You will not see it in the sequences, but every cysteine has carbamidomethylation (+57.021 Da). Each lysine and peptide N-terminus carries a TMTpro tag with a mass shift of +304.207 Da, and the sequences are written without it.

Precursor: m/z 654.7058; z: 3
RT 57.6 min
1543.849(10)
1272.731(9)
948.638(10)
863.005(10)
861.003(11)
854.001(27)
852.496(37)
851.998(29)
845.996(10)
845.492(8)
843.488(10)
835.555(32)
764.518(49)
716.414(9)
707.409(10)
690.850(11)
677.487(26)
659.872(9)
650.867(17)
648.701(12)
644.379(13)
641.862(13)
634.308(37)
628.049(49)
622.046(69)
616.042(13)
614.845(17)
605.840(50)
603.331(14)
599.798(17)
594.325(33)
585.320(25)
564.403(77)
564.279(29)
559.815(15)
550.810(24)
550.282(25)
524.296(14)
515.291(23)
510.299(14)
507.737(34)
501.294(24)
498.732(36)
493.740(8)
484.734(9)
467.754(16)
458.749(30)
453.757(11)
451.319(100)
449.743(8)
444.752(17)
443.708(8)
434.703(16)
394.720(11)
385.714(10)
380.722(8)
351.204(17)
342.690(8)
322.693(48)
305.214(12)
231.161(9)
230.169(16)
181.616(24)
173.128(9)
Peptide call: RNS(ph)GSQLASLLK, probability 99%
Elemental formula: C69[13C]14H147N20[15N]4O27P; Matched intensity: 58%; Protein match: NAD(+) hydrolase SARM1 (SARM1, Q6SZW1); Position in protein: 570-581; Protein's organism: Homo sapiens; Order not shown by the fragments: N2-S5
Peak annotations: 231.161 [b1(2+)]; 305.214 [cleaved tag]; 322.693 [b3-H3PO4(2+)]; 351.204 [b4-H3PO4(2+)]; 394.720 [b5-H3PO4(2+)]; 434.703 [b5-H2O(2+)]; 443.708 [b5(2+)]; 451.319 [y1]; 458.749 [b6-H3PO4(2+)]; 498.732 [b6-H2O(2+)]; 507.737 [b6(2+)]; 515.291 [b7-H3PO4(2+)]; 550.810 [b8-H3PO4(2+)]; 564.279 [b7(2+)]; 564.403 [y2]; 594.325 [b9-H3PO4(2+)]; 599.798 [b8(2+)]; 622.046 [prec-H3PO4(3+)]; 634.308 [b9-H2O(2+)]; 644.379 [b3-H3PO4]; 648.701 [prec-H2O(3+)]; 650.867 [b10-H3PO4(2+)]; 677.487 [y3]; 690.850 [b10-H2O(2+)]; 707.409 [b11-H3PO4(2+)]; 764.518 [y4]; 835.555 [y5]; 948.638 [y6]

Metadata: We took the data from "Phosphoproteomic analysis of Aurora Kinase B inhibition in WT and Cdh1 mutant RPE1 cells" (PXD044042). The sample was obtained from Homo sapiens. The study asks how inhibition of Aurora kinase B with barasertib changes protein phosphorylation in wild-type and Cdh1 mutant RPE1 cells. Conditions were multiplexed with TMT16 labelling, and phosphopeptides were enriched and analysed; both runs hold the pooled labelled mix. The sample: strain: RPE1; material: cells; tmt mix: wild type and Cdh1 mutant, barasertib and untreated. The protease used was trypsin. The spectra come from Orbitrap Eclipse, and fragmentation was by HCD.